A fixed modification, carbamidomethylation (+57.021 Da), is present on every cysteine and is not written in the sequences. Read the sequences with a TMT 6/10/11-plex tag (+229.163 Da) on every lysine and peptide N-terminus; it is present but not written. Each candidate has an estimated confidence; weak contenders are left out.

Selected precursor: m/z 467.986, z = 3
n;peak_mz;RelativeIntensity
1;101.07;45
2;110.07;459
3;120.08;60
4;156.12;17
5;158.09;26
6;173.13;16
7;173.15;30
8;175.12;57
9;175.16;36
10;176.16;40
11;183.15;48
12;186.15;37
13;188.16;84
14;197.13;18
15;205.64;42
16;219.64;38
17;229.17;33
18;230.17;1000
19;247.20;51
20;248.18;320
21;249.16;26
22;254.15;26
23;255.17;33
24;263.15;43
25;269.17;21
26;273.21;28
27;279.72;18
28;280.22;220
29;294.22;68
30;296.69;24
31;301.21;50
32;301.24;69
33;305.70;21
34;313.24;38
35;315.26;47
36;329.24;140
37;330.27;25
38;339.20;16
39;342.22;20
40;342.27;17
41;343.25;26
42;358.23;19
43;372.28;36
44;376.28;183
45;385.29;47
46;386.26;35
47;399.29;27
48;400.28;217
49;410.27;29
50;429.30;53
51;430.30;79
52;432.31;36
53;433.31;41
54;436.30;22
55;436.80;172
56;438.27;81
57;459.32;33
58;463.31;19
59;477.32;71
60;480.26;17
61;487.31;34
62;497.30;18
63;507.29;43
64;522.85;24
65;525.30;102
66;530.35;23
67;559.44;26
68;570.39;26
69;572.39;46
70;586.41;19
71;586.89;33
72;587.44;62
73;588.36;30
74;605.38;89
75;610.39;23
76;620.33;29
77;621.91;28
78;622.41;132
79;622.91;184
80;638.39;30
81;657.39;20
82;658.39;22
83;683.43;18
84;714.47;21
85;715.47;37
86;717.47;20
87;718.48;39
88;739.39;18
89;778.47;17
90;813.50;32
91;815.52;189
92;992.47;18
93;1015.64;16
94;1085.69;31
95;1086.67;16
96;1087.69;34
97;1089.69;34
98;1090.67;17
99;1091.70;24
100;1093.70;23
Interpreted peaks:
230.17: whole tag
294.22: b1++
376.28: y1
399.29: b3++
429.30: y2-H2O
559.44: a1
587.44: b1
588.36: y4-NH3
605.38: y4
815.52: y6
Best match: KPLSAAK - 70%

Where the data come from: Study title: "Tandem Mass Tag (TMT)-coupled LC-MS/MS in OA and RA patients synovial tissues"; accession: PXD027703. Origin (species): Homo sapiens. The sample: run type: fraction series; material: synovial tissue; mixed groups: rheumatoid arthritis pools and osteoarthritis pools; extract: high pH reversed-phase peptide fraction. Digestion protease: trypsin. Acquisition details: instrument Q Exactive, fragmentation HCD.